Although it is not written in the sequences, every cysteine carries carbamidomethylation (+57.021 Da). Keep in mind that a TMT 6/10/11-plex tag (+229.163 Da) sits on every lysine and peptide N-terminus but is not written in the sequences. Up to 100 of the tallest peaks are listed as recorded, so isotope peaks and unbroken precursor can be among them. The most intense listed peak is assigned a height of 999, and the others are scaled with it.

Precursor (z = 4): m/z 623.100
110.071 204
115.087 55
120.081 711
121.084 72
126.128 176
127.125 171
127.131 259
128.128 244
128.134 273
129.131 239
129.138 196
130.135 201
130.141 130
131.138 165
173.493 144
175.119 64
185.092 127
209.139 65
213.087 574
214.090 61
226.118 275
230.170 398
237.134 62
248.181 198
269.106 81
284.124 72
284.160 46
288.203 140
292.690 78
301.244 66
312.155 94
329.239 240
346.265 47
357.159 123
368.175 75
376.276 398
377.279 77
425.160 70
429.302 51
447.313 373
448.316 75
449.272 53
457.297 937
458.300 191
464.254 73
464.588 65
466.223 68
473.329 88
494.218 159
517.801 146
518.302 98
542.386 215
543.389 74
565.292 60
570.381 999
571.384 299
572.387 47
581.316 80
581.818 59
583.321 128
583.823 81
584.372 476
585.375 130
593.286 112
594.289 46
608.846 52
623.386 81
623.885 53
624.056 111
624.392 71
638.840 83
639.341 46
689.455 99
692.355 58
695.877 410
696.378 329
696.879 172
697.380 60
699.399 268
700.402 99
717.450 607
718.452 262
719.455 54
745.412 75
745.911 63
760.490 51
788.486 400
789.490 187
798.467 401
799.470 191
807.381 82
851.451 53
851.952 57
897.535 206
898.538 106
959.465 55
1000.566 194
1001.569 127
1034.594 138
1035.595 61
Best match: VQIFAPDVPQMHVVDHAK - 0.99
Modifications: only the fixed ones | Formula: C108[13C]8H183N27[15N]2O29S | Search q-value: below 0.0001
Marked peaks:
m/z 570.381: b3
m/z 457.297: b2
m/z 120.081: imm. F
m/z 717.450: b4
m/z 213.087: int PD
m/z 584.372: y3
m/z 695.877: y10(2+)
m/z 798.467: y5
m/z 788.486: b5
m/z 230.170: cleaved tag
m/z 376.276: y1
m/z 447.313: y2
m/z 696.378: y10(2+) M+1
m/z 571.384: b3 M+1
m/z 226.118: int PQ
m/z 128.134: reporter
m/z 699.399: y4
m/z 718.452: b4 M+1
m/z 127.131: reporter
m/z 128.128: reporter
m/z 329.239: b1
m/z 129.131: reporter
m/z 542.386: a3
m/z 897.535: y6
m/z 110.071: imm. H
m/z 130.135: reporter
m/z 129.138: reporter
m/z 1000.566: b7
m/z 458.300: b2 M+1
m/z 799.470: y5 M+1
m/z 789.490: b5 M+1
m/z 126.128: reporter
m/z 696.879: y10(2+) M+2
m/z 127.125: reporter
m/z 131.138: reporter
m/z 494.218: int PQMH
m/z 517.801: y7(2+)
m/z 1034.594: y7
m/z 130.141: reporter
m/z 585.375: y3 M+1
m/z 583.321: y8(2+)
m/z 185.092: int PD-CO
m/z 1001.569: b7 M+1
m/z 357.159: int PQM
m/z 593.286: int PQMHV
m/z 898.538: y6 M+1
m/z 700.402: y4 M+1
m/z 689.455: a4
m/z 518.302: y7(2+) M+1
m/z 312.155: int PDV
m/z 638.840: y9-NH3(2+)
m/z 583.823: y8(2+) M+1
m/z 269.106: int MH
m/z 292.690: y3(2+)
m/z 377.279: y1 M+1
m/z 368.175: int MHV
m/z 448.316: y2 M+1
m/z 745.412: y11(2+)
m/z 543.389: a3 M+1
m/z 464.254: y10(3+)
m/z 121.084: imm. F M+1
m/z 284.124: int APD
m/z 301.244: a1
m/z 464.588: y10(3+) M+1
m/z 209.139: int HV-CO
m/z 745.911: y11(2+) M+1
m/z 237.134: int HV
m/z 214.090: int PD M+1
m/z 1035.595: y7 M+1
m/z 697.380: y10(2+) M+3
m/z 692.355: int PQMHVV
m/z 851.952: y13(2+) M+1
m/z 719.455: b4 M+2
m/z 851.451: y13(2+)
m/z 449.272: y6(2+)
m/z 429.302: a2
m/z 760.490: a5
m/z 572.387: b3 M+2
m/z 594.289: int PQMHV M+1
m/z 639.341: y9-NH3(2+) M+1

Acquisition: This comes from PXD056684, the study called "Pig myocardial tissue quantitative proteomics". Sample species: Sus scrofa domesticus. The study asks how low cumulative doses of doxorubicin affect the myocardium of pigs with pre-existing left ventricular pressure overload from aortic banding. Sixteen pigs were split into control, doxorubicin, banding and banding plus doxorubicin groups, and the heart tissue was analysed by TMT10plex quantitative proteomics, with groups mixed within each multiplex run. Conditions of this sample: strain: Large White; material: myocardial tissue. The protein sample was treated with trypsin for digestion. Instrument = Orbitrap Fusion; fragmentation = HCD.